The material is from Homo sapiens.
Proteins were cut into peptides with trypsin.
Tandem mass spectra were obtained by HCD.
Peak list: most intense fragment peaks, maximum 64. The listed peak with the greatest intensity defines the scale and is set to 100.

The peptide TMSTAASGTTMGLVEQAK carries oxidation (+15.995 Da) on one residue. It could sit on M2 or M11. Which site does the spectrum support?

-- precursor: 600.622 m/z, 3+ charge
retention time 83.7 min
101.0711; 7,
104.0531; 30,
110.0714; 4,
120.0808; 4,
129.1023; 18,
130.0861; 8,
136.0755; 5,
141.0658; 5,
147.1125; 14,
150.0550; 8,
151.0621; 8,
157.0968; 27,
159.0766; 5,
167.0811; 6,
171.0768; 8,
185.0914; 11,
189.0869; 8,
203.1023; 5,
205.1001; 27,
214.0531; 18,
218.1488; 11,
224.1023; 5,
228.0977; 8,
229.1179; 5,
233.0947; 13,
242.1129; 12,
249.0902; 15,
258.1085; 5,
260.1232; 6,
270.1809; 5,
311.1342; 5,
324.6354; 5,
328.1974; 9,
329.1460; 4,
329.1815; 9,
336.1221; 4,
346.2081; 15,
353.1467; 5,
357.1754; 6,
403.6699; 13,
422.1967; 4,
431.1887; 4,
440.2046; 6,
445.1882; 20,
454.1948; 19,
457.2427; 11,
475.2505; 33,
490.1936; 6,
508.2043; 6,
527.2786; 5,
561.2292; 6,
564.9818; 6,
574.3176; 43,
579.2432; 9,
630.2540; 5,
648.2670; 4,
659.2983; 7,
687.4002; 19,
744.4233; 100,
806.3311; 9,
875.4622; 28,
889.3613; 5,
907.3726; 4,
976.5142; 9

The ion evidence from b2 at 249.0902, b6 at 579.2432 and y8 at 875.4622 matches a modified M2 and not a modification on M11. With the modification at M2, the peptide reads TM[Oxidation]STAASGTTMGLVEQAK.

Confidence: 0.99
Annotated peaks:
ion	m/z
y1	147.1125
y2	218.1488
y3	346.2081
y4	475.2505
y5	574.3176
y6	687.4002
y7	744.4233
y8	875.4622
y9	976.5142
b2	249.0902
b3	336.1221
b5	508.2043
b6	579.2432
y1-H2O	129.1023
y1-NH3	130.0861
y3-H2O	328.1974
y3-NH3	329.1815
y4-H2O	457.2427
b2-CH4SO	185.0914
b5-H2O	490.1936
b6-H2O	561.2292
b7-H2O	648.2670
b8-CH4SO	659.2983
b9-H2O	806.3311
b10-H2O	907.3726
internal-AS-H2O	141.0658
internal-AS	159.0766
internal-ST-H2O	171.0768
internal-ST	189.0869
internal-TT	203.1023
internal-TM-CO	205.1001
internal-VE	229.1179
internal-TM	233.0947
internal-STA-H2O	242.1129
internal-EQ	258.1085
internal-STA	260.1232
internal-GLV	270.1809
internal-EQA-H2O	311.1342
internal-EQA	329.1460
internal-VEQ	357.1754
Q immonium	101.0711
M immonium	104.0531